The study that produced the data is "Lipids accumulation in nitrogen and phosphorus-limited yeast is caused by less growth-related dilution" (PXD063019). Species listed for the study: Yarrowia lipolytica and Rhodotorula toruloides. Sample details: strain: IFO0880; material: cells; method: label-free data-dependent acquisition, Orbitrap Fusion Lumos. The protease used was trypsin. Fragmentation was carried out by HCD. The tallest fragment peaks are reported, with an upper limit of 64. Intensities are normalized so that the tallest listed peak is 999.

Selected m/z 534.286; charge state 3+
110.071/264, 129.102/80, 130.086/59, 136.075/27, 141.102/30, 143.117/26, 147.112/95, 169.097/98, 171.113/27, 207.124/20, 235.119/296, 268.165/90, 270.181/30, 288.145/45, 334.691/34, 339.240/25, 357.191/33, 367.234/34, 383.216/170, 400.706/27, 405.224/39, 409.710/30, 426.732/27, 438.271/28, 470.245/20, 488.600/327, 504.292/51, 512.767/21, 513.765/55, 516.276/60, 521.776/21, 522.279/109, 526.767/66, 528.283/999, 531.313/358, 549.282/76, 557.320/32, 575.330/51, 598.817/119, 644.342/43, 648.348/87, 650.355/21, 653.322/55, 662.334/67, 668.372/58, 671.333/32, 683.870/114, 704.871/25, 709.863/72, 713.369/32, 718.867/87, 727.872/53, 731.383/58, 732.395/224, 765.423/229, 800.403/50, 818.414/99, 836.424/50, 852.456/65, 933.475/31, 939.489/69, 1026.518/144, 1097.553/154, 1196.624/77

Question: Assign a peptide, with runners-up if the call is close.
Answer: HPAVVASSSPHPSSLK (prob. 0.99)

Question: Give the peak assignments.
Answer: 110.071 = imm. H, 129.102 = y1-H2O, 130.086 = y1-NH3, 141.102 = int. PA-CO, 143.117 = int. AV-CO, 147.112 = y1, 169.097 = int. PA, 171.113 = int. AV, 207.124 = a2, 235.119 = b2, 268.165 = int. PAV, 270.181 = int. AVV, 288.145 = b3-H2O, 334.691 = y6++, 367.234 = int. PAVV, 383.216 = y7++, 405.224 = b4, 409.710 = b9-H2O++, 426.732 = y8++, 438.271 = int. PAVVA, 470.245 = y9++, 488.600 = y15+++, 504.292 = b5, 513.765 = y10++, 526.767 = b11-H2O++, 528.283 = precursor-H2O+++, 531.313 = y5, 549.282 = y11++, 557.320 = b6-H2O, 575.330 = b6, 598.817 = y12++, 648.348 = y13++, 650.355 = y6-H2O, 668.372 = y6, 671.333 = b14++, 683.870 = y14++, 718.867 = b15-H2O++, 727.872 = b15++, 731.383 = b8-H2O, 732.395 = y15++, 765.423 = y7, 818.414 = b9-H2O, 836.424 = b9, 852.456 = y8, 933.475 = b10, 939.489 = y9, 1026.518 = y10, 1097.553 = y11, 1196.624 = y12